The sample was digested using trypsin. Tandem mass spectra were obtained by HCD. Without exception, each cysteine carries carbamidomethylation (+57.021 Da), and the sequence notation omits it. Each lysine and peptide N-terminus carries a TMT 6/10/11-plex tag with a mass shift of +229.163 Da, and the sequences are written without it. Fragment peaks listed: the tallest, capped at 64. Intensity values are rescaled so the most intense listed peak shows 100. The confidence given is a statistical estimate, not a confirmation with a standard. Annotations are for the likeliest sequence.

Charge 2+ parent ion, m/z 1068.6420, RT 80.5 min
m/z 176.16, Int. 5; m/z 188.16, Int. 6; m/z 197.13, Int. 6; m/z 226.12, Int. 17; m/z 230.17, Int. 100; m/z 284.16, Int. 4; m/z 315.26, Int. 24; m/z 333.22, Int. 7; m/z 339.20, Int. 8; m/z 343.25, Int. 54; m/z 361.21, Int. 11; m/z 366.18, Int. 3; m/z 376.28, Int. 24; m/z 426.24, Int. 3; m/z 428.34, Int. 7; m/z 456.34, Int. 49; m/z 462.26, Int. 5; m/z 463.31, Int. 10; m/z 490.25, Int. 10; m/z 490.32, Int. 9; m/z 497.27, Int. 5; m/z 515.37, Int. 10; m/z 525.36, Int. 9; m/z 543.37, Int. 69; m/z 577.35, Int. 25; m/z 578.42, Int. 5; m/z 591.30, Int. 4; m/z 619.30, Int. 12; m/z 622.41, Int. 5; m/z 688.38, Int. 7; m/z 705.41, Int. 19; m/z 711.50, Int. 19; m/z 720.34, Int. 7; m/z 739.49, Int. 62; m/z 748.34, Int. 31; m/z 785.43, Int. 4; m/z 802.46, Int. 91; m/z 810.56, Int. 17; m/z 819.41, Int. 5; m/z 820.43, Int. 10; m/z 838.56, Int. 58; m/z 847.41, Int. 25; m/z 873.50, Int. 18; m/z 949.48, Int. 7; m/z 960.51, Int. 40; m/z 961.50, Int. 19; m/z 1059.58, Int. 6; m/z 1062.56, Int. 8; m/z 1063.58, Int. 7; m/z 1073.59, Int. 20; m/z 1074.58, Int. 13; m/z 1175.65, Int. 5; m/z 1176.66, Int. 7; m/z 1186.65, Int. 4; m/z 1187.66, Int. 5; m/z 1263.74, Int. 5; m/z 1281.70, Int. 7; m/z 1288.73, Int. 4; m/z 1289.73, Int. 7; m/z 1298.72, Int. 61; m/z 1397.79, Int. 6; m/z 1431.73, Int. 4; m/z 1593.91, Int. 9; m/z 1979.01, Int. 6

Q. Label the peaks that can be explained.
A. 197.13 (int. PV) | 226.12 (int. PQ) | 230.17 (intact tag) | 284.16 (int. SPV) | 315.26 (a1) | 339.20 (int. PQI) | 343.25 (b1) | 376.28 (y1) | 426.24 (int. PQIS) | 428.34 (a2) | 456.34 (b2) | 490.32 (y2) | 497.27 (int. PQISA) | 515.37 (a3) | 525.36 (b3-H2O) | 543.37 (b3) | 577.35 (y3) | 622.41 (b4-H2O) | 688.38 (y4-NH3) | 705.41 (y4) | 711.50 (a5) | 739.49 (b5) | 785.43 (y5-NH3) | 802.46 (y5) | 810.56 (a6) | 838.56 (b6) | 873.50 (y6) | 1281.70 (y10-NH3) | 1298.72 (y10) | 1397.79 (y11) | 1593.91 (y13)

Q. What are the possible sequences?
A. LLSPVVPQISAPQSNK (0.99)

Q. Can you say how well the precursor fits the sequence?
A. theoretical_mz=1068.6433; error=-1.2 ppm.